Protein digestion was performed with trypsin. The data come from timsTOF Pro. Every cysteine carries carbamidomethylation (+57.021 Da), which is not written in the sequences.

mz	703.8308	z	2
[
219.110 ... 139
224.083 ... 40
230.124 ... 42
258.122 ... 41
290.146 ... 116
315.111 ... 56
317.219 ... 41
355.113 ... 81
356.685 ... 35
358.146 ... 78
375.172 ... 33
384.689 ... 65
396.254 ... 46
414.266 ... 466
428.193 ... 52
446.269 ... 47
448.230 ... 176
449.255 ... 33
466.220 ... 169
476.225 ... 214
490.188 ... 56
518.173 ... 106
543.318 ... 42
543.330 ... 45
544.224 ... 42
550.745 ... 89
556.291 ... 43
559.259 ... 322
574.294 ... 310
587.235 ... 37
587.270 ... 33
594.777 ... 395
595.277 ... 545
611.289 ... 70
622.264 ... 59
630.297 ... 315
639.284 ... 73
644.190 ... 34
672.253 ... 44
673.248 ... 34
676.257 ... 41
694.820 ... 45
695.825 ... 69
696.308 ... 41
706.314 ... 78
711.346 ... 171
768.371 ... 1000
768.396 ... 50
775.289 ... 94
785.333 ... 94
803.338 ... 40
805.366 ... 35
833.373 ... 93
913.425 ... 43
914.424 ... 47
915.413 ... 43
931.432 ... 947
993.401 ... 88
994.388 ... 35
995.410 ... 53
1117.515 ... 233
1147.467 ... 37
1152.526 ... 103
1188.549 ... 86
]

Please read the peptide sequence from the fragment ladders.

The neutral mass of the precursor (m/z 703.8308, 2+) is 1405.647 Da.

y-ion series, C-terminus onward, starting at 19.018 (water plus a proton):
y? 317.219: +298.201 = a gap, not read here
y? 414.266: +97.047 = P
y? 574.294: +160.028 = C(+57.02)
y? 711.346: +137.052 = H
y? 768.371: +57.025 = G
y? 931.432: +163.061 = Y
y? 1117.515: +186.083 = W
y? 1188.549: +71.034 = A
Delta mass, final y ion to intact peptide (MH+): 218.11 = a gap, perhaps A + F

b series (read from the N-terminus; start 1.007, a proton):
b2 219.110: +218.103 = a gap, perhaps A + F
b3 290.146: +71.036 = A
b4 476.225: +186.079 = W
b5 639.284: +163.059 = Y
b6 696.308: +57.024 = G
b7 833.373: +137.065 = H
b8 993.401: +160.028 = C(+57.02)
b10 1147.467: +154.066 = a gap, perhaps G + P
Subtracting water and the last b ion from MH+: 241.18 = a gap, perhaps K + L/I

Between the cleavages of b 1147.467 and y 317.219, by the precursor mass: 57.02 = G

These steps get as far as {218.103}AWYGHCPG{241.18}, leaving the gaps open.

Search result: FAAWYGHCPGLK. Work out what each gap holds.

218.103 = FA (calculated 218.106)
241.18 = LK (calculated 241.179)
Its calculated mass is 1405.660 Da, and the precursor gives 1405.647.

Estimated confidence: 99%
What each peak is: {"768.371": "y7", "931.432": "y8", "595.277": "y10^2 13C", "414.266": "y4", "594.777": "y10^2", "559.259": "y9^2", "630.297": "y11^2", "574.294": "y5", "1117.515": "y9", "476.225": "b4", "448.230": "a4", "711.346": "y6", "466.220": "y8^2", "219.110": "b2", "290.146": "b3", "518.173": "int YGHC", "833.373": "b7", "550.745": "y9-17^2", "993.401": "b8", "1188.549": "y10", "355.113": "int GHC", "358.146": "int YGH", "639.284": "b5", "611.289": "a5", "384.689": "y7^2", "315.111": "int CPG", "428.193": "int CPGL", "396.254": "y4-18", "694.820": "precursor-18^2", "230.124": "int AW-28", "544.224": "int WYGH", "258.122": "int AW", "317.219": "y3", "696.308": "b6", "1147.467": "b10", "805.366": "a7"}